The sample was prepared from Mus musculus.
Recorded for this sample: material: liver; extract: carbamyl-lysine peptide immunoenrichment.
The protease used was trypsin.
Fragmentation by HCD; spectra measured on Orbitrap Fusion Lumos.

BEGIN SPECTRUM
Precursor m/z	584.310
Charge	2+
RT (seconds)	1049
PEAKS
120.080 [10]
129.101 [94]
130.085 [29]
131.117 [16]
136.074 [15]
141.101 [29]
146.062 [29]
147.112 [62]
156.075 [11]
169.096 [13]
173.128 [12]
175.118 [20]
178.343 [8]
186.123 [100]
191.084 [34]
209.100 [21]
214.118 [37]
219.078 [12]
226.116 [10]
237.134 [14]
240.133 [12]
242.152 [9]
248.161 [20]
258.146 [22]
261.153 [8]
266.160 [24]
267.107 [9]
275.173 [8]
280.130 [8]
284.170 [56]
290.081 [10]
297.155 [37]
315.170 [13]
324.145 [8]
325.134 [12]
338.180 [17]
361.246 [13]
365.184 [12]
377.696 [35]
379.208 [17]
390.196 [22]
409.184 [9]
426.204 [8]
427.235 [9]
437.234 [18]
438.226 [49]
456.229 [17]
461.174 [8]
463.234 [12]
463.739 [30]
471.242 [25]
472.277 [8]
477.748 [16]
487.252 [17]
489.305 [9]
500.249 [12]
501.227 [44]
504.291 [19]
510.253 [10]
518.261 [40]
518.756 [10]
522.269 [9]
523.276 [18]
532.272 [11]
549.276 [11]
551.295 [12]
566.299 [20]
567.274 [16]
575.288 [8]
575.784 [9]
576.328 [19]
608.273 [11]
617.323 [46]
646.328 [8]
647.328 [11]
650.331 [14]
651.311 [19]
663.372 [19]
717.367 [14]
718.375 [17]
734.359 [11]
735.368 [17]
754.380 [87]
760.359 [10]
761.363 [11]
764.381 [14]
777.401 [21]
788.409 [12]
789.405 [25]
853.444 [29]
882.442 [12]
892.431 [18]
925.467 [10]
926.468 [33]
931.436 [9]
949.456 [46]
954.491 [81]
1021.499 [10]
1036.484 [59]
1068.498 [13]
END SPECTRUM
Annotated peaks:
mz,ion
129.101,y1-H2O
130.085,y1-NH3
147.112,y1
186.123,a2
214.118,b2
258.146,y2-H2O
297.155,b3-H2O
315.170,b3
338.180,int. TVH
377.696,y7++
390.196,y4
427.235,y8++
438.226,b9-NH3++
477.748,y9++
500.249,y5-H2O
501.227,y5-NH3
518.261,y5
551.295,b5
617.323,y6
754.380,y7
853.444,y8
954.491,y9
1021.499,b10
First choice: NVTVHVQGGEK (secure)
Modified residues: none
Molecular formula: C49H82N16O17
Monoisotopic mass: 1166.6044 Da
Backbone bonds with an ion: 7 of 10
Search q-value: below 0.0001
Taxon: Mus musculus
Precursor neutral mass: 1166.605 Da